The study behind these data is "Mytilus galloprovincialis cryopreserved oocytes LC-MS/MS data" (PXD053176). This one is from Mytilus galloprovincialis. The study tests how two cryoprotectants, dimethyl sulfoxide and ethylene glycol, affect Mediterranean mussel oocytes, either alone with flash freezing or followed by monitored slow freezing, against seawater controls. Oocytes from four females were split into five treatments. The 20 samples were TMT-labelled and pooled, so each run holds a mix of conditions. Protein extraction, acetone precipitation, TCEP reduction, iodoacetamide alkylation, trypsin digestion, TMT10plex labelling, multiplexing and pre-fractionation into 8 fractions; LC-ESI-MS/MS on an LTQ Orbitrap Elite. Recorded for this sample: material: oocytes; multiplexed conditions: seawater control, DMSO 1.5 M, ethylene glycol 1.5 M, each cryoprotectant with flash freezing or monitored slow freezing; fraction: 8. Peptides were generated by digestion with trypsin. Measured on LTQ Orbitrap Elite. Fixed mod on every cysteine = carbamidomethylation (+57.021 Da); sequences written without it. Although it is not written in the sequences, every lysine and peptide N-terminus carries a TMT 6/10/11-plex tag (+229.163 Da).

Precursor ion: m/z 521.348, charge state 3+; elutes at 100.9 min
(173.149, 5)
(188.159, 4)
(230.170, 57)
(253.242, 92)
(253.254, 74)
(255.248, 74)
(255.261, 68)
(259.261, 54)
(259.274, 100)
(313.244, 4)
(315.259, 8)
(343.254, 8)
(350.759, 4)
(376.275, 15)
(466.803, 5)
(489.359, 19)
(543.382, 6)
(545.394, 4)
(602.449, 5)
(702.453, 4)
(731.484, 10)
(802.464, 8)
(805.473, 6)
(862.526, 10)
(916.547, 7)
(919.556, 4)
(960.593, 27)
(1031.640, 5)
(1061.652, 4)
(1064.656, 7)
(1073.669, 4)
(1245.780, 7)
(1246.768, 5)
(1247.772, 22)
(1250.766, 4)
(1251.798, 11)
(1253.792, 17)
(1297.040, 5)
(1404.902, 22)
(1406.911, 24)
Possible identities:
#1 LKMEILK, probability 90%
Theoretical neutral mass: 1561.0246 Da | Matched intensity: 20% | Residues whose order the peaks leave open: none
Peak annotations: whole tag 230.170; a1+ 315.259; b1+ 343.254; b2++ 350.759; y1+ 376.275; y2+ 489.359; y3+ 602.449; y4+ 731.484; y5+ 862.526; b4+ 960.593; b5+ 1073.669